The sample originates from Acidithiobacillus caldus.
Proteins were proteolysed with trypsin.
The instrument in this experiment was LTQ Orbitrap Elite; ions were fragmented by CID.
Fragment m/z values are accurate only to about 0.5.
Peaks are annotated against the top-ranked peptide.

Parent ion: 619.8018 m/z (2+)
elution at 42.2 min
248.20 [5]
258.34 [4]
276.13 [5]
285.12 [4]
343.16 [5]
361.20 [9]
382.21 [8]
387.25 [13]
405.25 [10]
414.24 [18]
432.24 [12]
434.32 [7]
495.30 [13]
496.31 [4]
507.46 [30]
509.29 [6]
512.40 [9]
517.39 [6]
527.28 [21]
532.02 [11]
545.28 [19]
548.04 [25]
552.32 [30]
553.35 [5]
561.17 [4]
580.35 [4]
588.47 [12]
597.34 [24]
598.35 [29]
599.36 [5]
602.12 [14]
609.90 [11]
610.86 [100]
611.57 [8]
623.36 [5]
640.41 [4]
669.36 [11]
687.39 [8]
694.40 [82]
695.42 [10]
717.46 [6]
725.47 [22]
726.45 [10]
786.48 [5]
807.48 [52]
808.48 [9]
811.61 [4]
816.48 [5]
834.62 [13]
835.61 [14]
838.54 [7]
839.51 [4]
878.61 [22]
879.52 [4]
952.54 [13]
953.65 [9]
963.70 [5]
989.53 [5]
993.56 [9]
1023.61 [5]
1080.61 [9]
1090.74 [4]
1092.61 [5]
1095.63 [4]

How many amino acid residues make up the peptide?
12 residues in total.

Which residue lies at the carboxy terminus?
K = lysine.

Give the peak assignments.
276.13 (y2 +EK) | 405.25 (y3 +E) | 552.32 (y4 +F) | 623.36 (y5 +A) | 694.40 (y6 +A) | 807.48 (y7 +L) | 878.61 (y8 +A) | 993.56 (y9 +D) | 1080.61 (y10 +S) | 361.20 (b4) | 432.24 (b5 +A) | 545.28 (b6 +L) | 687.39 (b8 +AA) | 1092.61 (b11 +FEE) | 387.25 (y3-H2O) | 343.16 (b4-H2O) | 414.24 (b5-H2O) | 527.28 (b6-H2O) | 598.35 (b7-H2O) | 669.36 (b8-H2O) | 816.48 (b9-H2O) | 517.39 (a6) | 610.86 (precursor-H2O^2) | 553.35 (y4+i) | 695.42 (y6+i) | 808.48 (y7+i) | 879.52 (y8+i)

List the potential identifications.
TGSDALAAFEEK, probability 0.99